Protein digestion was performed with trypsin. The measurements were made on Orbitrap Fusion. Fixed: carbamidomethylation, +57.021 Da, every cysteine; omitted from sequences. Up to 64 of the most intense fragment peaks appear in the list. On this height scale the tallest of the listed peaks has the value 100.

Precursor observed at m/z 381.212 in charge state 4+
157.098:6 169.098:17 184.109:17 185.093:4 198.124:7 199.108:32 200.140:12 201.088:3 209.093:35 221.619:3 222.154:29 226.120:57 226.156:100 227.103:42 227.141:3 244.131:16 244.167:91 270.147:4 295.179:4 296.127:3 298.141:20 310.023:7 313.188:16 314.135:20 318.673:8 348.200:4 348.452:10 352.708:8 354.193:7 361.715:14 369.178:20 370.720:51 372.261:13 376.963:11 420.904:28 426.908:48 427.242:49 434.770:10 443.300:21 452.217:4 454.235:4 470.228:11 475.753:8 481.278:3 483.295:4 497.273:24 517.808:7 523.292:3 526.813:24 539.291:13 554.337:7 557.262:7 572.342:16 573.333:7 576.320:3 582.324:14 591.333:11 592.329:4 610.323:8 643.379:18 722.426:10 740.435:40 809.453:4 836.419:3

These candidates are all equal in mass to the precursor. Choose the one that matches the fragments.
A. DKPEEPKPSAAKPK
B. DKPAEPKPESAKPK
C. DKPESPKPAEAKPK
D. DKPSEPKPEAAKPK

DKPESPKPAEAKPK, choice C. Matched b and y ions: 9 for A, 7 for B, 17 for C and 13 for D.

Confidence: near certain
Peak annotations: 226.16 y(2)-H2O | 244.17 y(2) | 226.12 b(2)-H2O | 370.72 y(7)++ | 427.24 y(12)+++ 13C | 426.91 y(12)+++ | 227.10 b(2)-NH3 | 740.44 y(7) | 222.15 y(4)++ | 497.27 internal PAEAK | 526.81 y(10)++ | 443.30 y(4) | 298.14 internal PAE | 314.14 internal PES | 369.18 internal PAEA | 643.38 y(6) | 169.10 internal PA | 572.34 y(5) | 244.13 b(2) | 313.19 a(3) | 361.72 y(7)-H2O++ | 582.32 y(11)-H2O++ | 372.26 y(3) | 200.14 internal AK | 376.96 parent-NH3++++ | 470.23 b(4) | 591.33 y(11)++ | 434.77 y(8)++ | 722.43 y(7)-H2O | 475.75 b(9)++ | 517.81 y(10)-H2O++ | 554.34 y(5)-H2O | 557.26 b(5) | 157.10 internal SP-CO | 185.09 internal SP | 483.30 y(9)++ | 452.22 b(4)-H2O | 523.29 internal PKPAE | 227.14 y(2)-NH3 | 296.13 internal PES-H2O | 201.09 internal AE